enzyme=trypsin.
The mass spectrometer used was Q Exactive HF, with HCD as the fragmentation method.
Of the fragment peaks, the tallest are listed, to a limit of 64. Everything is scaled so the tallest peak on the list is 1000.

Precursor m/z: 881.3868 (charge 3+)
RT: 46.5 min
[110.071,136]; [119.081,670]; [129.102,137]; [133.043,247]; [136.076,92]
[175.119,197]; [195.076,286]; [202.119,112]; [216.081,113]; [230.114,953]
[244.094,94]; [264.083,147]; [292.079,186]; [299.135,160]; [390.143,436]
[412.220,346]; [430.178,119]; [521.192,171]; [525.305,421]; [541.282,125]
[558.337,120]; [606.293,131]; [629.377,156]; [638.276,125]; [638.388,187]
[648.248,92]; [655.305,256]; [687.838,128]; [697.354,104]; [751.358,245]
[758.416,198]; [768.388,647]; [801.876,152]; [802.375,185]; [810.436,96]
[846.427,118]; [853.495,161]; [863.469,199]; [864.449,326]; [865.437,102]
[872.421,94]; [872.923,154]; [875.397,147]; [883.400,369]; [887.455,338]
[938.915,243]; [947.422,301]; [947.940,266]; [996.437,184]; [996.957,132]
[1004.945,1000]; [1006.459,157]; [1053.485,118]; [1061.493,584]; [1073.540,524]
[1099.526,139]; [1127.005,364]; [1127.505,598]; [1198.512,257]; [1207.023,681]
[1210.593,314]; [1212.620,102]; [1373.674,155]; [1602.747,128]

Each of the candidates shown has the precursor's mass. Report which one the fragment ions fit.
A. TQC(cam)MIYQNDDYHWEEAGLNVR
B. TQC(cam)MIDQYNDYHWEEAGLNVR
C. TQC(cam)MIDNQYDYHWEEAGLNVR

Which one? B, TQC(cam)MIDQYNDYHWEEAGLNVR.

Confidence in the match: secure, 99%
Peak labels: 110.071 [imm(H)] | 133.043 [imm(C(cam))] | 136.076 [imm(Y)] | 175.119 [y1] | 202.119 [a2] | 230.114 [b2] | 244.094 [int. DQ] | 264.083 [int. C(cam)M-CO] | 292.079 [int. C(cam)M] | 390.143 [b3] | 521.192 [b4] | 558.337 [y5] | 629.377 [y6] | 758.416 [y7] | 801.876 [y13^2] | 802.375 [y13^2 isotope] | 875.397 [precursor-H2O^3] | 883.400 [y14^2] | 887.455 [y8] | 938.915 [y15-NH3^2] | 947.422 [y15^2] | 996.437 [y16-NH3^2] | 1004.945 [y16^2] | 1061.493 [y17^2] | 1073.540 [y9] | 1127.005 [y18^2] | 1127.505 [y18^2 isotope] | 1198.512 [y19-NH3^2] | 1207.023 [y19^2] | 1210.593 [y10] | 1373.674 [y11] | 1602.747 [y13]